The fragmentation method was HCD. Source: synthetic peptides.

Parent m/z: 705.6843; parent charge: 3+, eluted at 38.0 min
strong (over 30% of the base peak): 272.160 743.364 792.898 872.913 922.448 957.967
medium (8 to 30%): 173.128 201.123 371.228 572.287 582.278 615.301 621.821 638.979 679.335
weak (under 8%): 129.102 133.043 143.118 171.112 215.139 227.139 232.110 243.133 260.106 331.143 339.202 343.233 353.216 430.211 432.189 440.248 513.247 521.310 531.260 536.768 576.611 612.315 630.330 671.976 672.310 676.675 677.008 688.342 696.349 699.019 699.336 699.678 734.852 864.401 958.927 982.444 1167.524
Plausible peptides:
#1 SLAVC(+57.02)VQDVAPNLQRC(+57.02)ER 0.99
Modifications: carbamidomethylation on C5 and carbamidomethylation on C16
Formula: C86H147N29O29S2
Theoretical neutral mass: 2114.0361 Da
Precursor mass error: -2.4 ppm
Intensity explained: 92%
Bond coverage: 10 of 17
Order not fixed by the main ion series: P11-R18
Ions assigned:
133.043  Imm-C(cam)
143.118  internal-AV-CO
171.112  internal-AV
173.128  a2
201.123  b2
232.110  internal-VC(+57.02)-CO
260.106  internal-VC(+57.02)
272.160  b3
331.143  internal-AVC(+57.02)
343.233  a4
353.216  b4-H2O
371.228  b4
430.211  internal-AVC(+57.02)V
513.247  b5-H2O
531.260  b5
536.768  y8 2+
572.287  y9 2+
612.315  b6-H2O
615.301  y15 3+
621.821  y10 2+
630.330  b6
638.979  y16 3+
676.675  y17 3+
677.008  y17 3+ isotope
679.335  y11 2+
699.678  parent-H2O 3+
734.852  y12-NH3 2+
743.364  y12 2+
792.898  y13 2+
864.401  y14-NH3 2+
872.913  y14 2+
922.448  y15 2+
957.967  y16 2+